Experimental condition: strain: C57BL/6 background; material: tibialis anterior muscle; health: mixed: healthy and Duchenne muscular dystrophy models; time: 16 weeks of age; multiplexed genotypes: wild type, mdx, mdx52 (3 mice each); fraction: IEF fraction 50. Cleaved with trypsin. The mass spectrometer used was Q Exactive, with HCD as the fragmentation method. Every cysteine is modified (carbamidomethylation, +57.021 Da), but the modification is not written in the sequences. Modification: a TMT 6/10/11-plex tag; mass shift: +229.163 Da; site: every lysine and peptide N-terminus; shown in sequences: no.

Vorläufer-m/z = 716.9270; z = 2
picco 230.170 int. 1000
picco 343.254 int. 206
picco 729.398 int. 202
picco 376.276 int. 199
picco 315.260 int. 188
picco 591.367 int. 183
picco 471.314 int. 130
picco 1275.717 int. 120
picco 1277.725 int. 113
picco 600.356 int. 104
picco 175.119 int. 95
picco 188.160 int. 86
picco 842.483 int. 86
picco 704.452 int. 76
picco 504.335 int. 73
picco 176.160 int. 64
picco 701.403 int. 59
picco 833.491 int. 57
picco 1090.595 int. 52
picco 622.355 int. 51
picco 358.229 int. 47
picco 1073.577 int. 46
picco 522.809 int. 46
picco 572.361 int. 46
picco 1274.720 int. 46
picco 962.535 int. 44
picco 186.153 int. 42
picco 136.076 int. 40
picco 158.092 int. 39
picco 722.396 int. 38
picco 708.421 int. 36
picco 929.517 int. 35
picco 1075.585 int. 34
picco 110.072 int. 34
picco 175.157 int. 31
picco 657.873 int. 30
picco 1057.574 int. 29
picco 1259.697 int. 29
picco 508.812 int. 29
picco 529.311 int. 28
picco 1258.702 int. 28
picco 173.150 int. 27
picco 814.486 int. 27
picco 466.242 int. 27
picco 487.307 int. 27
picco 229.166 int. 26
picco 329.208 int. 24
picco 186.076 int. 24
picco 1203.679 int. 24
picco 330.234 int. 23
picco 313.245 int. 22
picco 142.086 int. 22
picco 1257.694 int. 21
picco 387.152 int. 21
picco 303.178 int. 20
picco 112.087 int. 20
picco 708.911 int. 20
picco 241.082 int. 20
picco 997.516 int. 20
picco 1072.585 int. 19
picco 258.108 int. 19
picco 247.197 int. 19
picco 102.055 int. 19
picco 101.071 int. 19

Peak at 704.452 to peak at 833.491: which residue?
The interval measures 129.039 and matches glutamate (E), residue mass 129.043.

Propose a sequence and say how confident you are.
IQEEISQK (prob. 99%)

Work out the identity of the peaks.
230.170 cleaved tag; 343.254 b1+; 729.398 b4+; 376.276 y1+; 315.260 a1+; 591.367 y3+; 471.314 b2+; 600.356 b3+; 842.483 b5+; 704.452 y4+; 504.335 y2+; 701.403 a4+; 833.491 y5+; 1090.595 y7+; 1073.577 y7-NH3+; 572.361 a3+; 962.535 y6+; 929.517 b6+; 1057.574 b7+; 814.486 a5+; 487.307 y2-NH3+; 387.152 int(QEE); 1072.585 y7-H2O+; 258.108 int(QE); 102.055 Imm-E; 101.071 Imm-Q

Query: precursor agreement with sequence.
m/z calculated: 716.9242. Resulting error: +3.9 ppm.

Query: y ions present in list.
y1, y2, y3, y4, y5, y6 and y7.

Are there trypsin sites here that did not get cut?
Missed cleavages: none.